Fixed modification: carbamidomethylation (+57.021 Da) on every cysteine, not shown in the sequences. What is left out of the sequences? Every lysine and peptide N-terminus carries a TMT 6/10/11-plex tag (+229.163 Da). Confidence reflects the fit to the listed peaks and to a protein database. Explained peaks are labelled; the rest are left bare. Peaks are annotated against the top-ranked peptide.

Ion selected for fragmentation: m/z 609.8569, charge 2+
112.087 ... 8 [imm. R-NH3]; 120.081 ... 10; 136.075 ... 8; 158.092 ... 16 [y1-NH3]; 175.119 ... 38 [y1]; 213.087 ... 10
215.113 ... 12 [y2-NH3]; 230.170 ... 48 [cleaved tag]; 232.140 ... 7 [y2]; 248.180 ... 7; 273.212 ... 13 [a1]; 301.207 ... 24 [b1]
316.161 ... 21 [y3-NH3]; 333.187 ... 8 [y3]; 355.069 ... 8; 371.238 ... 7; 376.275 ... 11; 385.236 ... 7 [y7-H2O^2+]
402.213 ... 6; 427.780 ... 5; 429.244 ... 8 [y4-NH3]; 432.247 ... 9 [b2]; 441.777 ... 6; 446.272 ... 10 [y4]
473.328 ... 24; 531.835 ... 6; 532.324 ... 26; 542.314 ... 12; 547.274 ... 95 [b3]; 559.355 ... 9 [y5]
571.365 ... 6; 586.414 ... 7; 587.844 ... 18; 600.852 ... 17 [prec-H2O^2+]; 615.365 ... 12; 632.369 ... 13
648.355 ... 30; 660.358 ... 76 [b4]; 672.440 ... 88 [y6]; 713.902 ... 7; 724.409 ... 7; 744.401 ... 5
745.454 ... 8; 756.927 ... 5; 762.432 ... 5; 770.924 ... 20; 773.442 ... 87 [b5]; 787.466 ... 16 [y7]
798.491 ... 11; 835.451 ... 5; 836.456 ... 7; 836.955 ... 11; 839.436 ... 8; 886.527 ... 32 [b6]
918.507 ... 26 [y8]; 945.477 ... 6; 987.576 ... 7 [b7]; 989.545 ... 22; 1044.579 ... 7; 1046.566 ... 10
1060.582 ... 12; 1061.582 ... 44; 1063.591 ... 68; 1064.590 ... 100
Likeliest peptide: AMDLILTGR
ID confidence: 0.99
Runners-up: none
Modifications: only the fixed ones
Chemical formula: C50[13C]4H96N13[15N]O15S
Intensity explained: 53%
Bond coverage: 8 of 8
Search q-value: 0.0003

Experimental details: Organism(s): Thermochaetoides thermophila. Conditions of this sample: strain: CGMCC 3.17990; material: mycelium; medium: CCM medium; time: 3 days growth; temperature: 30, 50 and 55 °C mixed in one TMT set; fraction: 18. The proteins were cleaved with trypsin. The fragmentation method was HCD, and the measurements were made on Q Exactive Plus.